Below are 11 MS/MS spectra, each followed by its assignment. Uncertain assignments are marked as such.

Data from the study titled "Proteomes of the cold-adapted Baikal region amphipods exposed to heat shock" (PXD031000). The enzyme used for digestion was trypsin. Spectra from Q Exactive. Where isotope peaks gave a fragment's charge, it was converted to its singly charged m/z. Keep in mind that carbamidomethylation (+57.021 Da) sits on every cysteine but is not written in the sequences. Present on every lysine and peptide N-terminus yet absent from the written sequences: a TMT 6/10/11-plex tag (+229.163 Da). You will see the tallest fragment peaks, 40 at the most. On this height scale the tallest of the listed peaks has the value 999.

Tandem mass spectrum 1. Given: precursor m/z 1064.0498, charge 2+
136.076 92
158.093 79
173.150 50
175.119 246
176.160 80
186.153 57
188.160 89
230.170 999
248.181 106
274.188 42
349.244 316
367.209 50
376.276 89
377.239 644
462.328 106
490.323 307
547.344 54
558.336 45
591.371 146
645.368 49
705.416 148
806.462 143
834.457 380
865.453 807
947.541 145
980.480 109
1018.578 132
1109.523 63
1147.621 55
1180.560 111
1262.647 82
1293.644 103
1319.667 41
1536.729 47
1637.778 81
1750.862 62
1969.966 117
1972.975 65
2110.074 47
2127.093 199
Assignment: FLTNELAEDGYSGVQVR
P(correct): 0.99
Modifications: only the fixed ones
Ions assigned:
* 230.170 = cleaved tag
* 865.453 = y8
* 377.239 = b1
* 834.457 = b5
* 349.244 = a1
* 490.323 = b2
* 175.119 = y1
* 2127.093 = precursor
* 705.416 = b4
* 591.371 = b3
* 947.541 = b6
* 806.462 = a5
* 1018.578 = b7
* 1180.560 = y11
* 980.480 = y9
* 462.328 = a2
* 1293.644 = y12
* 136.076 = imm(Y)
* 1262.647 = b9
* 1637.778 = y15
* 158.093 = y1-NH3
* 1109.523 = y10
* 1750.862 = y16
* 1147.621 = b8
* 645.368 = y6
* 1536.729 = y14
* 558.336 = y5
* 274.188 = y2
* 1319.667 = b10

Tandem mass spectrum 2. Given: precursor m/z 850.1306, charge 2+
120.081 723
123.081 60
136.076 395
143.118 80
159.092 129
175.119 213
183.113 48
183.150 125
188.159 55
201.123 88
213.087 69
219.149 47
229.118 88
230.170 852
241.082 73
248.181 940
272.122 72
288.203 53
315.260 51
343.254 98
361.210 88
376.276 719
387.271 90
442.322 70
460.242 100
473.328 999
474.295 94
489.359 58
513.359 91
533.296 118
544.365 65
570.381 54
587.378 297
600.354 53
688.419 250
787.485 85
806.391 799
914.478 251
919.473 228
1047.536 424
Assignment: none found

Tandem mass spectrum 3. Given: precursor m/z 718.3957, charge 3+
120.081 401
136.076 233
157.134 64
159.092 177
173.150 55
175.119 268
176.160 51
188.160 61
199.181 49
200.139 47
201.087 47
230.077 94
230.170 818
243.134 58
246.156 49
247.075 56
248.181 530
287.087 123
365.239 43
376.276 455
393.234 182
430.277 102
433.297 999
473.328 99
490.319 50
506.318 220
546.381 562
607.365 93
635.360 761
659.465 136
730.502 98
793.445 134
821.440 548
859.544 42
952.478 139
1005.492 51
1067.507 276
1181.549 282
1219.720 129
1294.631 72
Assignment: YLEWMDNIEAIIGK
P(correct): 0.99
Modifications: only the fixed ones
Ions assigned:
* 433.297 = y2
* 230.170 = cleaved tag
* 635.360 = b3
* 546.381 = y3
* 821.440 = b4
* 376.276 = y1
* 1181.549 = b7
* 1067.507 = b6
* 136.076 = imm(Y)
* 506.318 = b2
* 393.234 = b1
* 159.092 = imm(W)
* 952.478 = b5
* 659.465 = y4
* 793.445 = a4
* 430.277 = y6 2+
* 730.502 = y5
* 230.077 = int(DN)
* 607.365 = a3
* 1294.631 = b8
* 243.134 = int(LE)
* 247.075 = int(MD)
* 201.087 = int(EA)
* 365.239 = a1
* 859.544 = y6

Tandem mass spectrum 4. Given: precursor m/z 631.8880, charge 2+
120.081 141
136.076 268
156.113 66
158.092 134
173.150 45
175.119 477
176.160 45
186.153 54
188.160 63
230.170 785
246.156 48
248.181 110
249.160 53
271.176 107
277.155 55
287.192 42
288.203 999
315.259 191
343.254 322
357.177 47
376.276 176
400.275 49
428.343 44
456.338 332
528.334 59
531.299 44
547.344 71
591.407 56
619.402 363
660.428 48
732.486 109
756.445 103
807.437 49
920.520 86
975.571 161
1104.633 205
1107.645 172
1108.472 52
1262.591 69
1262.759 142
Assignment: LLYIQDLR
P(correct): 0.90
Modifications: only the fixed ones
Ions assigned:
* 288.203 = y2
* 230.170 = cleaved tag
* 175.119 = y1
* 619.402 = b3
* 456.338 = b2
* 343.254 = b1
* 136.076 = imm(Y)
* 315.259 = a1
* 975.571 = b6
* 1262.759 = precursor
* 158.092 = y1-NH3
* 732.486 = b4
* 271.176 = y2-NH3
* 920.520 = y7
* 591.407 = a3
* 277.155 = int(LY)
* 249.160 = int(LY-CO)
* 807.437 = y6
* 357.177 = int(IQD)
* 428.343 = a2

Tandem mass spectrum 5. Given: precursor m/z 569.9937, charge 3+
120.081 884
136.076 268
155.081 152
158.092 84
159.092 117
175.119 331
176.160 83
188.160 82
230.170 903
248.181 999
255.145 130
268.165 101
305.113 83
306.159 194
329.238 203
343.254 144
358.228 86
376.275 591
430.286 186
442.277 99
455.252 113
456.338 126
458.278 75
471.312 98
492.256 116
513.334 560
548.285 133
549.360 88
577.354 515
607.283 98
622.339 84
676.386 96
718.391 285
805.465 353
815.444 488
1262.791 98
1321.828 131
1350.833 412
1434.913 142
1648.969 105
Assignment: no peptide assigned

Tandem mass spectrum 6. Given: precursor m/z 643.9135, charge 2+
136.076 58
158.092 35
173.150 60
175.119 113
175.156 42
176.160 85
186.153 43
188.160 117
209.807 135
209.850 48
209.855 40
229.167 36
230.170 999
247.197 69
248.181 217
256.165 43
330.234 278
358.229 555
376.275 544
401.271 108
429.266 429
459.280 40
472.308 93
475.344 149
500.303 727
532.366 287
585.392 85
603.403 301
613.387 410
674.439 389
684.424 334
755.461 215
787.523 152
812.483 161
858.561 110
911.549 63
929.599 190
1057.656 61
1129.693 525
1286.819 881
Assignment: no peptide assigned

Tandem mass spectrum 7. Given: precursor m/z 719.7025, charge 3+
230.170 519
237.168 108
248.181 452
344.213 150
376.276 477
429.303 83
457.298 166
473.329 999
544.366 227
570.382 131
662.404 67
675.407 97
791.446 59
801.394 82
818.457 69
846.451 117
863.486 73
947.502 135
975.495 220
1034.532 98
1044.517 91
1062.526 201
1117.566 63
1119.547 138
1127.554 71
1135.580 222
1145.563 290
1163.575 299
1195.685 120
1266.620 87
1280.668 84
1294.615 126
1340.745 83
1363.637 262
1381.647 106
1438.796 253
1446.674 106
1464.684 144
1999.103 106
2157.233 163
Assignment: unassigned

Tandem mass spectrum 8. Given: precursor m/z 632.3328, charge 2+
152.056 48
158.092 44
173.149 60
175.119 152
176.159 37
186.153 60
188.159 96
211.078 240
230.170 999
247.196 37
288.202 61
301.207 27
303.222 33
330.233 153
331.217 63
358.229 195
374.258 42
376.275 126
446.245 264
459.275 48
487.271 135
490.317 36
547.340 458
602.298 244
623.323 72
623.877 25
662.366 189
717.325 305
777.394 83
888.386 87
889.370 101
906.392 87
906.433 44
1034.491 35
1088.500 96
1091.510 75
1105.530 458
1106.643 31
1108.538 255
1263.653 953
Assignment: QEDDGNK
P(correct): 0.95
Modifications: only the fixed ones
Ions assigned:
* 230.170 = cleaved tag
* 1263.653 = precursor
* 547.340 = y3
* 717.325 = b4
* 602.298 = b3
* 358.229 = b1
* 662.366 = y4
* 330.233 = a1
* 487.271 = b2
* 376.275 = y1
* 888.386 = b6
* 777.394 = y5
* 623.323 = precursor-H2O 2+
* 459.275 = a2
* 906.433 = y6
* 490.317 = y2

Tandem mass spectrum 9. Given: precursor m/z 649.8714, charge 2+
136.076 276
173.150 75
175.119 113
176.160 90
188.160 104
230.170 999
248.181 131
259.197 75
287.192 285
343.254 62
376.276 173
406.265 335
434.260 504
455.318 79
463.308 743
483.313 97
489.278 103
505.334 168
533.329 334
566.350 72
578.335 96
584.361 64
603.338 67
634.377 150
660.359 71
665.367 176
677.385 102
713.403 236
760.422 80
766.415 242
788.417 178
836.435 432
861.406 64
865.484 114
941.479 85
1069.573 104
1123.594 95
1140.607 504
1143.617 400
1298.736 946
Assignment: GFVTSDSK
P(correct): 0.98
Modifications: only the fixed ones
Ions assigned:
* 230.170 = cleaved tag
* 1298.736 = precursor
* 463.308 = y2
* 434.260 = b2
* 836.435 = b6
* 406.265 = a2
* 533.329 = b3
* 287.192 = b1
* 766.415 = y5
* 665.367 = y4
* 376.276 = y1
* 505.334 = a3
* 634.377 = b4
* 865.484 = y6
* 578.335 = y3
* 259.197 = a1

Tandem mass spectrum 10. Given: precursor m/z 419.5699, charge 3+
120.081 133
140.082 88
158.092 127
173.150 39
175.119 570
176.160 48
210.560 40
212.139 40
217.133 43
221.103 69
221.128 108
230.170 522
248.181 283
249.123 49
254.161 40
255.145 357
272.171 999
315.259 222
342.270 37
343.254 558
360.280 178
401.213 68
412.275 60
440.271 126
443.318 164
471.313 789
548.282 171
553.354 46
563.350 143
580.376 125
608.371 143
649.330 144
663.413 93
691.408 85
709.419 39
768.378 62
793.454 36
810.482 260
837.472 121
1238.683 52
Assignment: no peptide assigned

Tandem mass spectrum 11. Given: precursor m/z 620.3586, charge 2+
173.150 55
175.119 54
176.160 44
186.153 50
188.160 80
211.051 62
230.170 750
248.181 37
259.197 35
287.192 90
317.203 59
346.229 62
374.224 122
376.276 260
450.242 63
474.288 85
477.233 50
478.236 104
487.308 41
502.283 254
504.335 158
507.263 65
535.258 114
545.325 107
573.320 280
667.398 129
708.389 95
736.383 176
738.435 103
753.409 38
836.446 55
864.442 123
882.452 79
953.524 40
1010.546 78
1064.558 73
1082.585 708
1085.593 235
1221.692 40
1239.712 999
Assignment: GSQAYQK
P(correct): 0.95
Modifications: only the fixed ones
Ions assigned:
* 1239.712 = precursor
* 230.170 = cleaved tag
* 573.320 = b4
* 376.276 = y1
* 502.283 = b3
* 736.383 = b5
* 504.335 = y2
* 667.398 = y3
* 864.442 = b6
* 374.224 = b2
* 545.325 = a4
* 738.435 = y4
* 708.389 = a5
* 287.192 = b1
* 474.288 = a3
* 346.229 = a2
* 836.446 = a6
* 487.308 = y2-NH3
* 953.524 = y6
* 259.197 = a1